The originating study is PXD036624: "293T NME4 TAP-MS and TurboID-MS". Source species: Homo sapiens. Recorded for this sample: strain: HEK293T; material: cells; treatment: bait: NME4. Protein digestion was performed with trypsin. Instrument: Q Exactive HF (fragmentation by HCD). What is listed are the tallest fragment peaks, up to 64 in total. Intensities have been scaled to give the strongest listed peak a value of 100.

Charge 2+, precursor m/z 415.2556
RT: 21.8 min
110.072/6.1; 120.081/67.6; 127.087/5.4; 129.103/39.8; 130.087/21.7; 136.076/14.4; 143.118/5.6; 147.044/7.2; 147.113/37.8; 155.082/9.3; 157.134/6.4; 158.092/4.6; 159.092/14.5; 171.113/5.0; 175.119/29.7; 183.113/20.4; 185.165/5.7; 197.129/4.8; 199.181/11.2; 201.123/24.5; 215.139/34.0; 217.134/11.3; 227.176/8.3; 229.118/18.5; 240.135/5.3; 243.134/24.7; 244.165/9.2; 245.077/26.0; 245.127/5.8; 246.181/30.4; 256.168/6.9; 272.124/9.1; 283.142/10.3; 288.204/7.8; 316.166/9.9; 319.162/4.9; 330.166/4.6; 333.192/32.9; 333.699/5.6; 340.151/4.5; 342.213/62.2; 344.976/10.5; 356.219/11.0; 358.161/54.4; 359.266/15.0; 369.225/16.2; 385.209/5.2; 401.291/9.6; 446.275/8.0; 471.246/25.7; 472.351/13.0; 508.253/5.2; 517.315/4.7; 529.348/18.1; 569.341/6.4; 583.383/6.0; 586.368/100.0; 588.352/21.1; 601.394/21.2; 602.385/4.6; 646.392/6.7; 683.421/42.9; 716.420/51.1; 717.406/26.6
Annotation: y(1) +K 147.113, y(2) +V 246.181, y(3) +I 359.266, y(4) +L 472.351, y(6) +ED 716.420, b(2) +LE 243.134, b(3) +D 358.161, b(4) +L 471.246, y(1)-H2O 129.103, y(1)-NH3 130.087, b(3)-H2O 340.151, a(2) 215.139, a(3) 330.166
Potential peptides: {"LEDLIVK": "90%"}
Mods: none | Chemical formula: C38H68N8O12 | Theoretical neutral mass: 828.4957 Da | Mass error: +1.2 ppm | Bond coverage: 6 of 6 | Precursor neutral mass: 828.497 Da